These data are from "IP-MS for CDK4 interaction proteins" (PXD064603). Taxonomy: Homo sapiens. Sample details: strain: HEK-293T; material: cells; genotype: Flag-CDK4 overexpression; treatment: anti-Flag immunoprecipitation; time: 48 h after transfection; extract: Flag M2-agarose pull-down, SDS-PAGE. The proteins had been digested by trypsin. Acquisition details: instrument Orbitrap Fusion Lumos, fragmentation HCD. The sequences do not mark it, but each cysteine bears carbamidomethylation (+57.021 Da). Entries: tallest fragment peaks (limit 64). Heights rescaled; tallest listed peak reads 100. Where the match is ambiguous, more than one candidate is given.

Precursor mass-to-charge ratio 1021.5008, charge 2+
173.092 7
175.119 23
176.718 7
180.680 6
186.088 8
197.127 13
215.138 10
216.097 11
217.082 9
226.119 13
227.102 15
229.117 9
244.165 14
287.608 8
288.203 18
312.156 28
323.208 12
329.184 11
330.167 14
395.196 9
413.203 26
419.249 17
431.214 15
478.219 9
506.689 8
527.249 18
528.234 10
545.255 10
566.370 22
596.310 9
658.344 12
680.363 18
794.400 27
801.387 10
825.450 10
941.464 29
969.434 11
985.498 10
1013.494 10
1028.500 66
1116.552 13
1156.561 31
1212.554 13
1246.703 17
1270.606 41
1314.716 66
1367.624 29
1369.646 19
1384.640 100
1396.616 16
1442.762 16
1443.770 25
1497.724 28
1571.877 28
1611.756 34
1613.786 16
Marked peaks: [(175.119, "y1"), (197.127, "internal-TL-18"), (215.138, "internal-TL"), (216.097, "internal-TN"), (217.082, "b2"), (288.203, "y2"), (312.156, "b3-18"), (329.184, "internal-LTN"), (330.167, "b3"), (413.203, "b4-18"), (419.249, "y3"), (431.214, "b4"), (527.249, "b5-18"), (528.234, "b5-17"), (545.255, "b5"), (658.344, "b6"), (680.363, "y5"), (794.400, "y6"), (941.464, "y7"), (1028.500, "y8"), (1156.561, "y9"), (1270.606, "y10"), (1367.624, "y11-17"), (1384.640, "y11"), (1497.724, "y12"), (1611.756, "y13")]
Sequence: DTLTNINNQSFNNFMLR
Estimated confidence: very likely
Modifications: none | Molecular formula: C87H136N26O29S | Explained intensity: 60% | Cleavages seen: 14 of 16 | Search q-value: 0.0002 | Source protein: Adenylate cyclase type 3 (ADCY3, O60266) | Residues: 1025-1041 | Organism: Homo sapiens | Precursor neutral mass: 2040.987 Da | Order not shown by the fragments: D1-T2, N13-F14